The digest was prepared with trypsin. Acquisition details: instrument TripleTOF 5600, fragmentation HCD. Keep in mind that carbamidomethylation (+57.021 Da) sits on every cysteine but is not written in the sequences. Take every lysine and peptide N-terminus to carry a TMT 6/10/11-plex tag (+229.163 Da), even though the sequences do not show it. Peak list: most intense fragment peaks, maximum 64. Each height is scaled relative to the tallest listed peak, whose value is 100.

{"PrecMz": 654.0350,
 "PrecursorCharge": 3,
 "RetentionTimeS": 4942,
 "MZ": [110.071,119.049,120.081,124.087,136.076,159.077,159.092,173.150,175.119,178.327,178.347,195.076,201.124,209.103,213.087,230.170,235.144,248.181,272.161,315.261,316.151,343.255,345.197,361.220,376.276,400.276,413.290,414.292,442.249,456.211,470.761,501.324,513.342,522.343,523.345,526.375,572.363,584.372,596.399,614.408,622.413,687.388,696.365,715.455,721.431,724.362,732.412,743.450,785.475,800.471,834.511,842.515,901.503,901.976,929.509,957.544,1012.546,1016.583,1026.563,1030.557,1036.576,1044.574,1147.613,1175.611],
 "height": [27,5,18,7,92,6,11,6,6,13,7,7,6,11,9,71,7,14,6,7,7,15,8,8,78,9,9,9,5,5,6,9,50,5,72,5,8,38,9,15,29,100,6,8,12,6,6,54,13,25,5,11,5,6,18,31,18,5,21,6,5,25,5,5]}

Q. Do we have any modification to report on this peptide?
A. No reportable modification.

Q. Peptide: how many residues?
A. Its length is 13 residues.

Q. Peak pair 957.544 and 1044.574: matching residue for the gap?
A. The gap equals 87.030 and corresponds to serine (S), which has a residue mass of 87.032.

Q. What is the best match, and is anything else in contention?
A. LGLTEVDSMYVFK
Estimated confidence: very high, 98%
Runners-up: none found

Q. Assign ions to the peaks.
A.
* 376.276 = y_1 +K
* 523.345 = y_2 +F
* 622.413 = y_3 +V
* 785.475 = y_4 +Y
* 343.255 = b_1 +L
* 400.276 = b_2 +G
* 614.408 = b_4 +LT
* 743.450 = b_5 +E
* 842.515 = b_6 +V
* 957.544 = b_7 +D
* 1044.574 = b_8 +S
* 1175.611 = b_9 +M
* 596.399 = b_4-H2O
* 1026.563 = b_8-H2O
* 315.261 = a_1
* 715.455 = a_5
* 1016.583 = a_8
* 272.161 = int GLT
* 120.081 = immonium F
* 136.076 = immonium Y
* 230.170 = intact tag

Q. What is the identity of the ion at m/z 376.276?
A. m/z 376.276 represents y_1, namely the last residue (K), charge 1+.

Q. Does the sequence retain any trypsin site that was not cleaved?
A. No, none.